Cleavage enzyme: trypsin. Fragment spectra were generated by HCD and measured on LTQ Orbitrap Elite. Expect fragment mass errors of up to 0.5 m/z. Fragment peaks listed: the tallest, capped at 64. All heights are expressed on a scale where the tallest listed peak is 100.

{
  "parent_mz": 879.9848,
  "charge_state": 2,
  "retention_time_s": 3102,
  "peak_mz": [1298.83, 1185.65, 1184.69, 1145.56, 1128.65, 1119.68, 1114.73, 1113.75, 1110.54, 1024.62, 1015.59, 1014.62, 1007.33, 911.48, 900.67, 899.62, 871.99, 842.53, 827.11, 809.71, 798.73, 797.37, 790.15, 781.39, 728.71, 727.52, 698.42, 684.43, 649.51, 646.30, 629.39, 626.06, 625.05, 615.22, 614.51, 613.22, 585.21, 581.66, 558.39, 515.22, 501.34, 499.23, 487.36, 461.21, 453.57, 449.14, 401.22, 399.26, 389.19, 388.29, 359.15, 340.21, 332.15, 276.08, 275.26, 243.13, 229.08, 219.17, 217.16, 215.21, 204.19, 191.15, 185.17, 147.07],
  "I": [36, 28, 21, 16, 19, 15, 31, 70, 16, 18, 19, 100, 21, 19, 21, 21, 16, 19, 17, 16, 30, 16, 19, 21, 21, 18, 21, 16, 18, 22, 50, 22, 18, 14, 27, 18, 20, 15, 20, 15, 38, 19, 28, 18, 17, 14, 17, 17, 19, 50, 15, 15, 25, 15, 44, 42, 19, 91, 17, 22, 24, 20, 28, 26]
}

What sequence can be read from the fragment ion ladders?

The neutral mass is 1757.955 Da for the 2+ precursor at m/z 879.9848.

From a start of water plus a proton (19.018), the y ions read from the C-terminal end:
y1 147.07: +128.05 = K/Q
y2 204.19: +57.12 = G
y3 275.26: +71.07 = A
y4 388.29: +113.03 = L/I
y5 501.34: +113.05 = L/I
y6 614.51: +113.17 = L/I
y7 727.52: +113.01 = L/I
y8 842.53: +115.01 = D
y9 899.62: +57.09 = G
y10 1014.62: +115.00 = D
y11 1113.75: +99.13 = V
y12 1184.69: +70.94 = A
y13 1298.83: +114.14 = N
From the last y ion to the intact peptide (MH+): 460.13 = residues left unassigned

Starting from a proton (1.007), the b series reads from the N-terminus:
b2 219.17: +218.16 = perhaps A + F, or A + M(+15.99), or C + D, or M + S (order unknown)
b3 332.15: +112.98 = L/I
b4 461.21: +129.06 = E
b6 646.30: +185.09 = perhaps A + N, or G + K/Q (order unknown)
b 1145.56: +499.26 = residues left unassigned

Partial sequence: (218.16 Da)LENAVDGDLLLLAG(K/Q). L stands for leucine or isoleucine, which have the same mass.

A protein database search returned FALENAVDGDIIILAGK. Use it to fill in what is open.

FA weighs 218.106, for the gap of 218.16.
Total: 1757.956 Da calculated, 1757.955 Da from the precursor.

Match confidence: high, 99%
Annotated peaks: 147.07 y1+; 191.15 a2+; 204.19 y2+; 219.17 b2+; 275.26 y3+; 332.15 b3+; 388.29 y4+; 389.19 y4+ M+1; 461.21 b4+; 501.34 y5+; 558.39 b5-NH3+; 614.51 y6+; 629.39 b6-NH3+; 646.30 b6+; 727.52 y7+; 842.53 y8+; 899.62 y9+; 1014.62 y10+; 1015.59 y10+ M+1; 1113.75 y11+; 1114.73 y11+ M+1; 1128.65 b11-NH3+; 1145.56 b11+; 1184.69 y12+; 1298.83 y13+